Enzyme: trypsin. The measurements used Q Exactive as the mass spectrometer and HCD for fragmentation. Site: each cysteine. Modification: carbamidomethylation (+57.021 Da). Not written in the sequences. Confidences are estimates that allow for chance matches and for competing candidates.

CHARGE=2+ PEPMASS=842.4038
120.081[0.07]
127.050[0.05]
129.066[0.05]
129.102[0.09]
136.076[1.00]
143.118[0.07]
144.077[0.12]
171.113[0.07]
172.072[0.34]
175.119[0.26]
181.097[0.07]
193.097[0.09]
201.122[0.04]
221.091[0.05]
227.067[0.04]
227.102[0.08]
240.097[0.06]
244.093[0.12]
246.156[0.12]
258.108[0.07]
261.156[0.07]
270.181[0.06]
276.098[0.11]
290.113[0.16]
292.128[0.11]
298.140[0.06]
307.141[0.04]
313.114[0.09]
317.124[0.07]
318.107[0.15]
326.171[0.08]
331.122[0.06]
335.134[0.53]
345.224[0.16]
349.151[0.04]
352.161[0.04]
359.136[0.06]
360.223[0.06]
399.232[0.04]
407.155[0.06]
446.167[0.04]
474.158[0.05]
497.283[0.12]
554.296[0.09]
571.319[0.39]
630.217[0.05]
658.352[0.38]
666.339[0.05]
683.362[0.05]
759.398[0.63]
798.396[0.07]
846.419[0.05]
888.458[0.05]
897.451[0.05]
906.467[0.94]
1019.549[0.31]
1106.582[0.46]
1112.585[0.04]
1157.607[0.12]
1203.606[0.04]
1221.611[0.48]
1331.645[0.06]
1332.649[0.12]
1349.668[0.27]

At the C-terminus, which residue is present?
Arginine, R.

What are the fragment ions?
{"y1 +R": 175.119, "y2 +A": 246.156, "y3 +V": 345.224, "y5 +PE": 571.319, "y6 +S": 658.352, "y7 +T": 759.398, "y8 +F": 906.467, "y9 +L": 1019.549, "y10 +S": 1106.582, "y11 +D": 1221.611, "y12 +Q": 1349.668, "b2 +NG": 172.072, "b3 +Y": 335.134, "y5-NH3": 554.296, "y8-H2O": 888.458, "y11-H2O": 1203.606, "y12-NH3": 1332.649, "y12-H2O²⁺": 666.339, "b3-H2O": 317.124, "b3-NH3": 318.107, "b4-NH3": 446.167, "a2": 144.077, "a3": 307.141, "int. VA-CO": 143.118, "int. VA": 171.113, "int. GY-CO": 193.097, "int. SL": 201.122, "int. GY": 221.091, "int. PE": 227.102, "int. QD": 244.093, "int. YQ": 292.128, "int. QDS-H2O": 313.114, "int. PEV": 326.171, "int. QDS": 331.122, "int. GYQ": 349.151, "int. YQD": 407.155, "immonium F": 120.081, "immonium Y": 136.076}

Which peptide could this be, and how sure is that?
1. NGYQDSLFTSPEVAR: high, 99%

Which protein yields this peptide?
Glucose-1-phosphatase (agp, P19926), residues 267 to 281.